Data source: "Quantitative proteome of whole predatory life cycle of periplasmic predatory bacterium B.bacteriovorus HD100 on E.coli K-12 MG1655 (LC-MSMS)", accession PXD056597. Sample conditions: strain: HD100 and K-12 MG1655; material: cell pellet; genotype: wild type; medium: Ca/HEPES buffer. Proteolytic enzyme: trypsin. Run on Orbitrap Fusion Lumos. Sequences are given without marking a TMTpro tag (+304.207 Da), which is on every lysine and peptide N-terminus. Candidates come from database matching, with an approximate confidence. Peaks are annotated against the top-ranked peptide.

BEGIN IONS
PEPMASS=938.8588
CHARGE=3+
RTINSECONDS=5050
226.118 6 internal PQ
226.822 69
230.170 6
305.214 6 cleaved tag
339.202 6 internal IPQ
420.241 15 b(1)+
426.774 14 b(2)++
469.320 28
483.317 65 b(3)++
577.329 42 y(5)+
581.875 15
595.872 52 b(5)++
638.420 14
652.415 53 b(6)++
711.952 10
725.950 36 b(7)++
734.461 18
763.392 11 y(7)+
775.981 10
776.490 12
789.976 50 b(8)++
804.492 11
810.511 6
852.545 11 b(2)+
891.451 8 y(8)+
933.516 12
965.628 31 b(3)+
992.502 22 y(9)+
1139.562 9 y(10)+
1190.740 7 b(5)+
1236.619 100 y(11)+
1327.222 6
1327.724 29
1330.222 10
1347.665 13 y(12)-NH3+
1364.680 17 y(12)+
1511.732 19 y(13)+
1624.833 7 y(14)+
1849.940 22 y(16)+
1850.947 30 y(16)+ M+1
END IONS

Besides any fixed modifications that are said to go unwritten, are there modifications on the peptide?
No modifications to list.

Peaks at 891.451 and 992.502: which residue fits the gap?
They sit 101.051 apart, and that matches threonine (T) (residue mass 101.048).

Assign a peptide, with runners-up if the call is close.
DKIPQLFQPFTQADSTITR
Estimated probability: 99%